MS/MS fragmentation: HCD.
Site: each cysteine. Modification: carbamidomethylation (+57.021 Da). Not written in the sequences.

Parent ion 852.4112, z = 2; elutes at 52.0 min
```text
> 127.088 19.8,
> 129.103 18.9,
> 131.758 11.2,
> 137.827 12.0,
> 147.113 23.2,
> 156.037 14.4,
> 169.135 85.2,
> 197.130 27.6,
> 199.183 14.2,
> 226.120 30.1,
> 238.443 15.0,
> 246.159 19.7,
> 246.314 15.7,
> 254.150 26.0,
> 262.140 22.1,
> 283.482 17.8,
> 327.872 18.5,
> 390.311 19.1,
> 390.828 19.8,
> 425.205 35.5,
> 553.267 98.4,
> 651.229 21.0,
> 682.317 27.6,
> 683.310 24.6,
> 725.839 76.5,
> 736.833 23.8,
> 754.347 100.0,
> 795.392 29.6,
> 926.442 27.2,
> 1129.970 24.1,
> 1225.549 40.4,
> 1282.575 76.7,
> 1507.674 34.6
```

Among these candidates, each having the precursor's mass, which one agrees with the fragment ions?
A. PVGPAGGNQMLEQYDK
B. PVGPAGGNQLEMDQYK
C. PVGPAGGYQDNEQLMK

The answer is A. Looking at matched b and y ions, we get 14 for A, 10 for B and 8 for C.

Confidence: 99%
Identified fragments:
- 129.103: y1-H2O
- 147.113: y1
- 169.135: a2
- 197.130: b2
- 226.120: int GPA
- 254.150: b3
- 262.140: y2
- 425.205: y3
- 553.267: y4
- 682.317: y5
- 725.839: y13 2+
- 754.347: y14 2+
- 795.392: y6
- 926.442: y7
- 1225.549: y10
- 1282.575: y11
- 1507.674: y14